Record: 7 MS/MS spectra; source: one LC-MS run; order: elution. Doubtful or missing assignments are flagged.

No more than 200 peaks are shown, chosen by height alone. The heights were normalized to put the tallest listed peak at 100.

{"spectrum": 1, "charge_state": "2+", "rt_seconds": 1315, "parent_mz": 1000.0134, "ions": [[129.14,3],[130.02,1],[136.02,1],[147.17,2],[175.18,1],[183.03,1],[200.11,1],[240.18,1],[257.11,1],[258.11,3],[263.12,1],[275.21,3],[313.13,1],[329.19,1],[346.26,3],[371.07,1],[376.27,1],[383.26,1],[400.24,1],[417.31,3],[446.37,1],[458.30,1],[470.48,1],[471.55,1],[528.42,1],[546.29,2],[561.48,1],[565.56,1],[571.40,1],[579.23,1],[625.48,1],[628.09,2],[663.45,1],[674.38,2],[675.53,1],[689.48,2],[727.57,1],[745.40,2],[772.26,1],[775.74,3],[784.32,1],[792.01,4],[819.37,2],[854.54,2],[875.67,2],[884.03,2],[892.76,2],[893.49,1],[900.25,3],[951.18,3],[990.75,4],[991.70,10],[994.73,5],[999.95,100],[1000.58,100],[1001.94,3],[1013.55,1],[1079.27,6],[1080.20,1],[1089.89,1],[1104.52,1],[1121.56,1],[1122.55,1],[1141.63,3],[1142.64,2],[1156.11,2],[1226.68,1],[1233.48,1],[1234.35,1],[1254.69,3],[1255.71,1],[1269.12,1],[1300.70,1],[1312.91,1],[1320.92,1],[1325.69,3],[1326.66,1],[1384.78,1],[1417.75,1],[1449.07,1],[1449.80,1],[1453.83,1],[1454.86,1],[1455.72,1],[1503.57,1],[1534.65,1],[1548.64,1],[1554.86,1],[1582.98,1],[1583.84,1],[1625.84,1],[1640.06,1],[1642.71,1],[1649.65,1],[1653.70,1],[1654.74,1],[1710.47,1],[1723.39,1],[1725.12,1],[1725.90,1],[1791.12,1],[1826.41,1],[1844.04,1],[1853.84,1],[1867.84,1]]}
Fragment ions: 147.17 [y1 +K], 275.21 [y2 +Q], 346.26 [y3 +A], 417.31 [y4 +A], 546.29 [y5 +E], 674.38 [y6 +Q], 745.40 [y7 +A], 900.25 [y16++], 329.19 [b3 +AEQ], 458.30 [b4 +E], 772.26 [b7 +SAR], 1013.55 [b9 +QL], 1141.63 [b10 +Q], 571.40 [b10++], 1254.69 [b11 +L], 628.09 [b11++], 1325.69 [b12 +A], 663.45 [b12++], 1453.83 [b13 +Q], 727.57 [b13++], 792.01 [b14++ +E], 129.14 [y1-H2O], 257.11 [y2-H2O], 258.11 [y2-NH3], 400.24 [y4-NH3], 183.03 [b2-H2O], 1226.68 [a11], 990.75 [parent-H2O++], 1142.64 [b10 isotope], 1255.71 [b11 isotope], 1326.66 [b12 isotope]
Peptide candidates:
  AEQESARQLQLAQEAAQK | near certain, 98%
Source protein: Plectin (Plec, Q9QXS1)
Taxon: Mus musculus
Order not shown by the fragments: A1-E2, S5-R7, Q8-L9

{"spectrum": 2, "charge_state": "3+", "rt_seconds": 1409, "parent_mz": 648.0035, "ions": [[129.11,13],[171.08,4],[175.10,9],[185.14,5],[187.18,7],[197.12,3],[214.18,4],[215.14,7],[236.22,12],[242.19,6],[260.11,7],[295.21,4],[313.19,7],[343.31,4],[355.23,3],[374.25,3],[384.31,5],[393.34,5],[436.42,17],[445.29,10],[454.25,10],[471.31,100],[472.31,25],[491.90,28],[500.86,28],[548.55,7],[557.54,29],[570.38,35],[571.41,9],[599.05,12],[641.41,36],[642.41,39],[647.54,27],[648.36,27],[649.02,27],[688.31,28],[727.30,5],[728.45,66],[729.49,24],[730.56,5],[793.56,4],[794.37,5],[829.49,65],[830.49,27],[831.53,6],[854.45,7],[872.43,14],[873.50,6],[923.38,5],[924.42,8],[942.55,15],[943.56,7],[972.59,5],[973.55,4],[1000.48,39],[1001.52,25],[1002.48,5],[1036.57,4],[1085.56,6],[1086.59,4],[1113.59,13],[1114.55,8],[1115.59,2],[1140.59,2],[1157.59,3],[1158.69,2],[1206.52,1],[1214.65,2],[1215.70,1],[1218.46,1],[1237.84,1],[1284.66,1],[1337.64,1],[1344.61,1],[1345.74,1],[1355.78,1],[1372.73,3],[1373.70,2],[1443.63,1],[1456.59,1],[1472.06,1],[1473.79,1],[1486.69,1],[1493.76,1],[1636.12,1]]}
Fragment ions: 175.10 [y1 +R], 374.25 [y3 +AQ], 471.31 [y4 +P], 236.22 [y4++], 570.38 [y5 +V], 641.41 [y6 +A], 728.45 [y7 +S], 829.49 [y8 +T], 942.55 [y9 +L], 1157.59 [y11 +SQ], 187.18 [b2 +VS], 343.31 [b3 +R], 688.31 [b6 +EES], 393.34 [b7++ +P], 872.43 [b8 +S], 1000.48 [b9 +Q], 500.86 [b9++], 1113.59 [b10 +L], 557.54 [b10++], 1214.65 [b11 +T], 1372.73 [b13 +SA], 854.45 [b8-H2O], 491.90 [b9-H2O++], 599.05 [b11-H2O++], 454.25 [b4-H2O or y4-NH3], 571.41 [y5 isotope], 729.49 [y7 isotope], 830.49 [y8 isotope], 873.50 [b8 isotope], 943.56 [y9 isotope], 1001.52 [b9 isotope], 1114.55 [b10 isotope], 1158.69 [y11 isotope], 1215.70 [b11 isotope], 1373.70 [b13 isotope]
Peptide candidates:
  VSREESPSQLTSAVPAQR | near certain, 99%
Source protein: Pleckstrin homology domain containing, family G (with RhoGef domain) member 1 (Plekhg1, A0A5F8MPP0)
Taxon: Mus musculus
Order not shown by the fragments: V1-S2, E4-S6, A16-Q17

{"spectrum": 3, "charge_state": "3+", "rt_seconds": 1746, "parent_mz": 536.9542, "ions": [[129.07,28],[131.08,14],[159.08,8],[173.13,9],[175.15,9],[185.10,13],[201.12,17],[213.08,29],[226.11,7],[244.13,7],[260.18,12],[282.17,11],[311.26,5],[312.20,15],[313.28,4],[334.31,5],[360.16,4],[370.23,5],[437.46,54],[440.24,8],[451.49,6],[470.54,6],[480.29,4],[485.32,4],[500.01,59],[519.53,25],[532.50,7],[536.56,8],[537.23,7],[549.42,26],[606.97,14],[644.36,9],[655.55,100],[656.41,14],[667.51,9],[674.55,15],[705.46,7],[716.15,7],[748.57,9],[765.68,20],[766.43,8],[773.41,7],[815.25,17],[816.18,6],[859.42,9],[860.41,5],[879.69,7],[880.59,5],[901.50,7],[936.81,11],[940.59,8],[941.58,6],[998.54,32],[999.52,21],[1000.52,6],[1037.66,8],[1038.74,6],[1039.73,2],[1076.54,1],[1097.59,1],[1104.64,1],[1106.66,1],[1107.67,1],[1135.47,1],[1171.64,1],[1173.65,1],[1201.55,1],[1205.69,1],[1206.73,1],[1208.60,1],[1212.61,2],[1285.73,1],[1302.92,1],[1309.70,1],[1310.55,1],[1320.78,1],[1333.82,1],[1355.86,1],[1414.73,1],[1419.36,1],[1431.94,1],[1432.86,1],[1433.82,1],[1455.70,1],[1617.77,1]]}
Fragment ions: 175.15 [y1 +R], 360.16 [y3 +GQ], 644.36 [y5 +HF], 773.41 [y6 +E], 901.50 [y7 +K], 451.49 [y7++], 998.54 [y8 +P], 500.01 [y8++], 1097.59 [y9 +V], 549.42 [y9++], 1212.61 [y10 +D], 606.97 [y10++], 1309.70 [y11 +P], 655.55 [y11++], 437.46 [y11+++], 470.54 [y12+++ +V], 748.57 [y13++ +S], 201.12 [b2 +LS], 282.17 [b3-H2O], 173.13 [a2], 999.52 [y8 isotope], 1310.55 [y11 isotope]
Peptide candidates:
  LSVPDVPKEHFGQR | near certain, 99%
Source protein: Dedicator of cytokinesis protein 7 (Dock7, Q8R1A4)
Taxon: Mus musculus
Order not shown by the fragments: H10-F11, G12-Q13

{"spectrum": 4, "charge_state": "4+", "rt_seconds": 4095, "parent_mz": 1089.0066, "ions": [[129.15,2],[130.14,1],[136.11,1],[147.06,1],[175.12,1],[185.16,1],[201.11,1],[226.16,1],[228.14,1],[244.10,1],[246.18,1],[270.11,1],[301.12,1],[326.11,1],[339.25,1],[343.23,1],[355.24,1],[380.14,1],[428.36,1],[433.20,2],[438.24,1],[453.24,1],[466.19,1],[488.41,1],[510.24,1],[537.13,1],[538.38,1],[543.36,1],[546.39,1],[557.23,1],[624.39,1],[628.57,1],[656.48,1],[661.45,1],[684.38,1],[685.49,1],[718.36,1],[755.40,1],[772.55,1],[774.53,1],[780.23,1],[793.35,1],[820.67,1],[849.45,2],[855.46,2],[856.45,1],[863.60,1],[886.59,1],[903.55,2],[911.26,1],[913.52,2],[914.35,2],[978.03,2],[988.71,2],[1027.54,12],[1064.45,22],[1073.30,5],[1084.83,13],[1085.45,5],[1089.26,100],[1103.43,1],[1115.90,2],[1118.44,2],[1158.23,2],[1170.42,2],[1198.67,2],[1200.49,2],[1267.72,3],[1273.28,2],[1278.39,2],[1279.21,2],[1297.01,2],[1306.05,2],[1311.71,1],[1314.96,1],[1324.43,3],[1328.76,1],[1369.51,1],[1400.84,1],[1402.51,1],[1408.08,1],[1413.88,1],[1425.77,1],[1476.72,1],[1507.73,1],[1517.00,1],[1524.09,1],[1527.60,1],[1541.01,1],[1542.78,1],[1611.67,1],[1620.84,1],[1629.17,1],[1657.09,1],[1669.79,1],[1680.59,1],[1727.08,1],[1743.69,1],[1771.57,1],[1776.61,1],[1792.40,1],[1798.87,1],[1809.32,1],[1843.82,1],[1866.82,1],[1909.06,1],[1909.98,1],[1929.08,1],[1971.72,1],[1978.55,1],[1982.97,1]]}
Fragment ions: 175.12 [y1 +R], 433.20 [y4 +GNS], 546.39 [y5 +L], 661.45 [y6 +D], 718.36 [y7 +G], 855.46 [y8 +H], 428.36 [y8++], 1085.45 [y10 +TE], 543.36 [y10++], 1198.67 [y11 +I], 1311.71 [y12 +L], 1278.39 [y23++], 1328.76 [y24++ +T], 1402.51 [y25++ +F], 978.03 [y26+++ +Q], 1273.28 [y33+++], 1297.01 [y34+++ +A], 466.19 [b5], 537.13 [b6 +A], 684.38 [b7 +F], 755.40 [b8 +A], 849.45 [b15++], 244.10 [y2-H2O], 301.12 [a4], 438.24 [a5], 1084.83 [parent-H2O++++], 136.11 [immonium Y], 856.45 [y8 isotope]
Peptide candidates:
  EGAAHAFAQYNM[+15.9949]DQFTPVKIEGYDDQVLITEHGDLGNSR | near certain, 98%
Source protein: F-actin-capping protein subunit alpha-1 (Capza1, P47753)
Taxon: Mus musculus
Order not shown by the fragments: E1-H5, Q9-D13, P17-V27, T30-E31, G36-S38

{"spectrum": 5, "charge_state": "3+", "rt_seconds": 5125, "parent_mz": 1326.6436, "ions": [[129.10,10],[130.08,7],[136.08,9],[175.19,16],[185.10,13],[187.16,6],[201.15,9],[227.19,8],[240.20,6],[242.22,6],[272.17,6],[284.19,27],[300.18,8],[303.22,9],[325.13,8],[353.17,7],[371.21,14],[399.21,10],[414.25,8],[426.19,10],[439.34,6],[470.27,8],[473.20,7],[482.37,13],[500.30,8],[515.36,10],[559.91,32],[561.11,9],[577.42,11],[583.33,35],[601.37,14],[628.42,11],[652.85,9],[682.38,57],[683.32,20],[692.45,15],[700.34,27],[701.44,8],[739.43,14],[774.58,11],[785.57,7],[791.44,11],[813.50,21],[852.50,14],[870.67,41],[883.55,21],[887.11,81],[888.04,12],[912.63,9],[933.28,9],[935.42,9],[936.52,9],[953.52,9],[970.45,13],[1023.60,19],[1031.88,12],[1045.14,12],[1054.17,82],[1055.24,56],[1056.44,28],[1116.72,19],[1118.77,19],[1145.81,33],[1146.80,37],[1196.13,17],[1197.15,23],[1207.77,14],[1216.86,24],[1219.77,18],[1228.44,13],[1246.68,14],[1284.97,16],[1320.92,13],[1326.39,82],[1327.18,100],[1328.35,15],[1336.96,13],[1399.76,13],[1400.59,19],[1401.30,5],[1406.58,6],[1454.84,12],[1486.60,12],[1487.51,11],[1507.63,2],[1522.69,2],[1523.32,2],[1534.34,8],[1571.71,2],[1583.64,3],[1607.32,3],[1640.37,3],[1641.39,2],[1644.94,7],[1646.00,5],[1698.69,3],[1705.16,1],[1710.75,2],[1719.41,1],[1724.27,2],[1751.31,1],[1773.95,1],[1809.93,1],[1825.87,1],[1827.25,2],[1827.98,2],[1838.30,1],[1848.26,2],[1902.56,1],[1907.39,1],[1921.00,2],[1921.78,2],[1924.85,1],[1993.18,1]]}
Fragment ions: 175.19 [y1 +R], 577.42 [y4 +FRV], 692.45 [y5 +D], 1118.77 [y9], 559.91 [y9++], 652.85 [y11++ +AD], 887.11 [y16++], 1023.60 [y19++ +ASD], 1284.97 [y24++], 1406.58 [y26++ +QD], 1454.84 [y27++ +P], 970.45 [y27+++], 1583.64 [y30++ +VSA], 1848.26 [y35++], 185.10 [b2 +[+42.0106]-AA], 284.19 [b3 +V], 371.21 [b4 +S], 500.30 [b5 +E], 601.37 [b6 +T], 700.34 [b7 +V], 813.50 [b8 +L], 912.63 [b9 +V], 1522.69 [b31++], 353.17 [b4-H2O], 482.37 [b5-H2O], 583.33 [b6-H2O], 682.38 [b7-H2O], 1644.94 [b16-H2O], 785.57 [a8], 774.58 [b15++ or y14++], 1320.92 [parent-H2O+++], 683.32 [b7-H2O isotope], 701.44 [b7 isotope], 1646.00 [b16-H2O isotope]
Peptide candidates:
  [+42.0106]-AAVSETVLVSAPQDHDAQAASDPQATAADSPLEDFRVR | near certain, 99%
Source protein: Kinetochore-associated protein NSL1 homolog (Nsl1, Q8K305)
Taxon: Mus musculus
Order not shown by the fragments: A1-A2, S10-A11, Q13-D14, H15-A19, A20-D22, P23-A27, A28-D29, S30-P31, L32-E33, F35-V37

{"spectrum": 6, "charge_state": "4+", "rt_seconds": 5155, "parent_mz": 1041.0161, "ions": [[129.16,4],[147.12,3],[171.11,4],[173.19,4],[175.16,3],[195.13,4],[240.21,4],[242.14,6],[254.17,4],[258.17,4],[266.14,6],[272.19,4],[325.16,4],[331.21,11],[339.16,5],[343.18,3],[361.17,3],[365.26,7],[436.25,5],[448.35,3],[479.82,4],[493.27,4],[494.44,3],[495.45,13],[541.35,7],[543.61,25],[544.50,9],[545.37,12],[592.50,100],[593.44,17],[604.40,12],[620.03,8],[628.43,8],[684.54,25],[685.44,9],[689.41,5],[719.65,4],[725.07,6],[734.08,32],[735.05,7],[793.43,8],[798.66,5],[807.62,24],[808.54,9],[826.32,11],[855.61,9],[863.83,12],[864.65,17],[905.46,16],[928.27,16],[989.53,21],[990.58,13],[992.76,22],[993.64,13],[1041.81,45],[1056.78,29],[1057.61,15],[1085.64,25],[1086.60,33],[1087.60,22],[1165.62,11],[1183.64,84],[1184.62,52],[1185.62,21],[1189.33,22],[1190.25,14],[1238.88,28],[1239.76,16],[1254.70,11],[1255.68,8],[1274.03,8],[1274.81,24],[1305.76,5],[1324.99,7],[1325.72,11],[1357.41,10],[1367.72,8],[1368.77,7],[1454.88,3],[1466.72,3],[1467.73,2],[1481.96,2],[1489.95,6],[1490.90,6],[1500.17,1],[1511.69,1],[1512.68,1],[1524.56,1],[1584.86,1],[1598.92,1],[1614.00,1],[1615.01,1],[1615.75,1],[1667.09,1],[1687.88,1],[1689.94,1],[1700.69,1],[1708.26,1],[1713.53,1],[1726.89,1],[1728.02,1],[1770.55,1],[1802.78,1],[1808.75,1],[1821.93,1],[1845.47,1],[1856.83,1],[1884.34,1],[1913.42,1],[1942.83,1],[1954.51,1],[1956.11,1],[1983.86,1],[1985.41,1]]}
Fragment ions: 175.16 [y1 +R], 1238.88 [y23++], 1274.03 [y24++ +A], 604.40 [b5], 1086.60 [b10], 1183.64 [b11 +P], 592.50 [b11++], 1254.70 [y11-NH3], 1165.62 [b11-H2O or b22-H2O++], 1087.60 [b10 isotope], 1255.68 [y11-NH3 isotope]
Peptide candidates:
  EMVEDPQSGLPGKVFACLSVLFVATTAVSLCVSTM[+15.9949]PDFR | likely, 80%

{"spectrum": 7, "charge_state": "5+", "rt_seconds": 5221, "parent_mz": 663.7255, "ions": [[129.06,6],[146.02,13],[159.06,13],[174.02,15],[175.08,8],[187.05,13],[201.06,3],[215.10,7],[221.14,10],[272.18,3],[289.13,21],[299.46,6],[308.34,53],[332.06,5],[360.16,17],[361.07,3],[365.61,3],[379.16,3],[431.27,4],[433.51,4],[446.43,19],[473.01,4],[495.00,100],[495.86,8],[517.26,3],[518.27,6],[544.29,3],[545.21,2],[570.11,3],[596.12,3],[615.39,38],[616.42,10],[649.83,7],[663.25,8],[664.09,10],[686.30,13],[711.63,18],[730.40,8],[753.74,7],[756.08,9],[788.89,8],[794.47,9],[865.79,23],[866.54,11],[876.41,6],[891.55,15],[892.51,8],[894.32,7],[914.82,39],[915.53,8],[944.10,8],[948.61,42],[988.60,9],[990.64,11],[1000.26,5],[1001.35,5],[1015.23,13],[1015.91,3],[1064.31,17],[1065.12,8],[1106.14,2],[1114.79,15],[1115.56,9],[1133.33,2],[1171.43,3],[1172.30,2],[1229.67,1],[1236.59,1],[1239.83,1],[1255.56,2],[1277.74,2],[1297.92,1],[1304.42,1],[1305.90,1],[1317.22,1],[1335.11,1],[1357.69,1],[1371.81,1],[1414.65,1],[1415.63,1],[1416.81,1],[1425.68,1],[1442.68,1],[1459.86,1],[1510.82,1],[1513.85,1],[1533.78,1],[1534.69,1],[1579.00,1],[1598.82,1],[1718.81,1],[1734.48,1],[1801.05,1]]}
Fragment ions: 431.27 [y3 +QKR], 518.27 [y4 +S], 615.39 [y5 +P], 308.34 [y5++], 730.40 [y6 +D], 1015.23 [y16++], 1064.31 [y17++ +V], 1133.33 [y18++ +H], 756.08 [y18+++], 788.89 [y19+++ +V], 865.79 [y21+++ +DD], 948.61 [y23+++ +TF], 174.02 [b1 +[+42.0106]-M], 289.13 [b2 +D], 360.16 [b3 +A], 146.02 [a1], 332.06 [a3], 914.82 [b15++ or y22+++], 159.06 [immonium W], 361.07 [b3 isotope], 616.42 [y5 isotope]
Peptide candidates:
  [+42.0106]-MDALTFDDVHVHFTREEWSLLDPSQKR | near certain, 99%
Order not shown by the fragments: T5-F6, H12-L21, Q25-R27

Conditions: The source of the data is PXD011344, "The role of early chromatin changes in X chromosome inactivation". Biological source: Mus musculus. Sample conditions: strain: TX1072 female embryonic stem cell line or derived clone; material: embryonic stem cell nuclear extract; extract: anti-FLAG immunoprecipitation, on-bead digest. Protein cleavage by trypsin. Setup: Orbitrap Fusion, HCD. Fragment m/z values are accurate only to about 0.5.